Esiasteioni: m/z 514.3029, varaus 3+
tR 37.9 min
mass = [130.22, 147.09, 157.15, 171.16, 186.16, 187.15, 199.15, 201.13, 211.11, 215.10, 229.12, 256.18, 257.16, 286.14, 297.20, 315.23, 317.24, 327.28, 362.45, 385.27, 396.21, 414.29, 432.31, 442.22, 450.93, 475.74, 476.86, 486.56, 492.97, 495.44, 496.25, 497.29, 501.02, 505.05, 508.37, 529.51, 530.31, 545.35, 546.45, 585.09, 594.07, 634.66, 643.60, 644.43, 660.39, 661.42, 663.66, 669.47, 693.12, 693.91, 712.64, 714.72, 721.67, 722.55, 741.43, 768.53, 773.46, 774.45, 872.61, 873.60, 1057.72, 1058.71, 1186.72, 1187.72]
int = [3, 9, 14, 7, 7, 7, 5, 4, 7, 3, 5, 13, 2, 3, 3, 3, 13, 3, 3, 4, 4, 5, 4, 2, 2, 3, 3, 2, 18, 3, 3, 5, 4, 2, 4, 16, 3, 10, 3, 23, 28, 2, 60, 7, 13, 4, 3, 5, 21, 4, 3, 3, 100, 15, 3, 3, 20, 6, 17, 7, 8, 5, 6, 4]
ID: VGVVEGKVIDLDGIK
Assignment confidence: 98%
Mods: none
Molecular formula: C69H121N17O22
Theoretical neutral mass: 1539.8872 Da
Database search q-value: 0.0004
Source protein: Large ribosomal subunit protein uL10 (rplJ, B8I5N0)
Position in protein: 111-125
Observed mass: 1539.887 Da
Order taken from the database: G13-I14
Interpreted peaks:
- 147.09: y1
- 317.24: y3
- 432.31: y4
- 545.35: y5
- 660.39: y6
- 773.46: y7
- 872.61: y8
- 501.02: y9²⁺
- 1057.72: y10
- 529.51: y10²⁺
- 1186.72: y11
- 594.07: y11²⁺
- 643.60: y12²⁺
- 693.12: y13²⁺
- 721.67: y14²⁺
- 157.15: b2
- 256.18: b3
- 669.47: b7
- 768.53: b8
- 414.29: y4-H2O
- 585.09: y11-H2O²⁺
- 546.45: y5 M+1
- 661.42: y6 M+1
- 774.45: y7 M+1
- 873.60: y8 M+1
- 1058.71: y10 M+1
- 1187.72: y11 M+1

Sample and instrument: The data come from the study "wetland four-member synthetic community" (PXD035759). The sample: organism: Ruminiclostridium cellulolyticum + Desulfovibrio vulgaris + Methanospirillum hungatei + Methanosaeta concilii; strain: H10 + Hildenborough + JF-1 + GP6; material: cells (quad-culture cell pellet); medium: modified VM medium with 10 g/L cellulose. The digest was prepared with trypsin. The peptide ions were fragmented by HCD; the mass spectrometer was LTQ Orbitrap Elite. Fragment m/z values are accurate only to about 0.5.